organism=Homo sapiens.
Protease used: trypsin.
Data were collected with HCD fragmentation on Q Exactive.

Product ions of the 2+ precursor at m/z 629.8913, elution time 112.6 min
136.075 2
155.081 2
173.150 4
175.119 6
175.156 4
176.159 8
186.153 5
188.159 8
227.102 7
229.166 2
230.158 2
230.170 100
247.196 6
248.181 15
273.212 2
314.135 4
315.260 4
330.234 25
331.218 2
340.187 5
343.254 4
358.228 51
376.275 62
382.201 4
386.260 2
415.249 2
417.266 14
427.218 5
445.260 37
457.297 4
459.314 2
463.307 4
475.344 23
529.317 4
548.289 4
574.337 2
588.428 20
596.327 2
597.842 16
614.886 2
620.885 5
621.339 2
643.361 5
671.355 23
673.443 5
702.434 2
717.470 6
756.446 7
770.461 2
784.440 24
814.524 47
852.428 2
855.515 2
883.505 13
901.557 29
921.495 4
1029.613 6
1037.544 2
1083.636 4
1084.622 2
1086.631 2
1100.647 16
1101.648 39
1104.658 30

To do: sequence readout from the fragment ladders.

Precursor (2+) at m/z 629.8913: neutral mass 1257.768 Da.

The y ions, taken from the C-terminus, build up from water plus a proton (19.018):
y1 376.275: +357.257 = K(+229.16)
y2 475.344: +99.069 = V
y3 588.428: +113.084 = L/I
y4 717.470: +129.042 = E
y5 814.524: +97.054 = P
y6 901.557: +87.033 = S
From the final y ion to the whole peptide (MH+): 357.22 = Q with the terminal +229.16

b series read N-terminus first; origin at a proton (1.007):
b1 358.228: +357.221 = Q with the terminal +229.16
b2 445.260: +87.032 = S
b4 671.355: +226.095 = perhaps E + P (order unknown)
b5 784.440: +113.085 = L/I
b6 883.505: +99.065 = V
Whole peptide (MH+, less water) minus the last b ion: 357.26 = K(+229.16)

The peptide matched here is [TMT6plex]-QSPELVK[TMT6plex]; its mass is calculated as 1257.770 Da. The ladders do not distinguish L from I.

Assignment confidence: 0.99
Labelled peaks: y1 (376.275), y2 (475.344), y3 (588.428), y4 (717.470), y5 (814.524), y6 (901.557), b1 (358.228), b2 (445.260), b4 (671.355), b5 (784.440), b6 (883.505), a1 (330.234), a2 (417.266), a4 (643.361), a5 (756.446), a6 (855.515), prec-H2O^2+ (620.885), int. PE (227.102), int. SPE (314.135), int. PEL (340.187), int. SPEL (427.218), whole tag (230.170)
Looks chimeric with: [TMT6plex]-TPTLQPTPEVHNGLR/3 at m/z 630.35, with y1 (175.119), b3 (529.317), y5 (596.327), b5 (770.461), y8 (921.495)